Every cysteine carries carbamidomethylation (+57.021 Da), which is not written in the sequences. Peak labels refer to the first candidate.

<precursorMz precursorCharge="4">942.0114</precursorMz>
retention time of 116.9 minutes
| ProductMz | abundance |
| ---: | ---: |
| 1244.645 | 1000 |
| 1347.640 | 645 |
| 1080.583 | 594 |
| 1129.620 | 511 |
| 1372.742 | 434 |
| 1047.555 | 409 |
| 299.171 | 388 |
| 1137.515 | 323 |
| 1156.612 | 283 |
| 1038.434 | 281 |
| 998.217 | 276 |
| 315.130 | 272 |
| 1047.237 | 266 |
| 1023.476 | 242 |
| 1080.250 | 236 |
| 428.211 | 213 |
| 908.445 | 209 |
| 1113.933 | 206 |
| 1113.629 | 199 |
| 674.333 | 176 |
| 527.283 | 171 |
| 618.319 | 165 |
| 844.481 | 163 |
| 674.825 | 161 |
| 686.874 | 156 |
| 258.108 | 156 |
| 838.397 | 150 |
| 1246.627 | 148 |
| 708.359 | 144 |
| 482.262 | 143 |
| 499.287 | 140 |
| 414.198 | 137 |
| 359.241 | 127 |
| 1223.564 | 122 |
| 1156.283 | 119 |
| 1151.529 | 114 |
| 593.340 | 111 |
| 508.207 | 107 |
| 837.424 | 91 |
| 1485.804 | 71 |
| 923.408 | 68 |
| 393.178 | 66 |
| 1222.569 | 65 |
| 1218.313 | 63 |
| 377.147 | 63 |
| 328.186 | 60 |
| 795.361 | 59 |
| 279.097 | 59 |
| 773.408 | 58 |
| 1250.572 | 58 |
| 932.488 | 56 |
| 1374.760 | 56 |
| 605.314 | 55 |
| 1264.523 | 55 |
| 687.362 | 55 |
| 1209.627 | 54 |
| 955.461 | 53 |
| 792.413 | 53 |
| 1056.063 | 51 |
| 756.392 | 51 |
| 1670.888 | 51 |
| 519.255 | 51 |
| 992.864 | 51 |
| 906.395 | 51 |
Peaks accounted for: b3 at 299.17; internal GQE at 315.13; internal EVV at 328.19; internal GQEV at 414.20; b4 at 428.21; a5 at 499.29; y4 at 519.26; b5 at 527.28; y5 at 618.32; y12++ at 686.87; b7-NH3 at 756.39; b7 at 773.41; y7 at 844.48; y28+++ at 998.22; y29+++ at 1047.24; y30+++ at 1080.25; y30+++ M+1 at 1080.58; y10 at 1129.62; y32+++ at 1156.28; y32+++ M+1 at 1156.61; y11 at 1244.65; y12 at 1372.74; y13 at 1485.80; y15 at 1670.89
Best match: LGQEVVFPGVTRGEQLEAAINALKN[+0.9840]GEVLLVENTR, 0.90
Modified residues: deamidation on N25
Molecular formula: C165H274N46O54
Mass error: +1.5 ppm
Share of listed intensity explained: 52%
Cleavages seen: 13 of 34
Species: Streptococcus mutans
Observed mass: 3764.016 Da
Residues whose order the peaks leave open: L1-Q3, P8-I20, N21-A22, G26-V28, E32-R35

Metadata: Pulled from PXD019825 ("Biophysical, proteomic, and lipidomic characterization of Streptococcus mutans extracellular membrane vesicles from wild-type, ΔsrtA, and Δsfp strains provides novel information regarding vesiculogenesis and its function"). The sample comes from Streptococcus mutans serotype C. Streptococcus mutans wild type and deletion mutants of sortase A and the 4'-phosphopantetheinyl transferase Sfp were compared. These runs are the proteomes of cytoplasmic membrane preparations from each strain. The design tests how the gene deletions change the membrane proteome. Sample details: material: cytoplasmic membrane; medium: Terleckyj defined medium; genotype: srtA deletion. Proteolysis was carried out with trypsin. Data acquired on Q Exactive HF.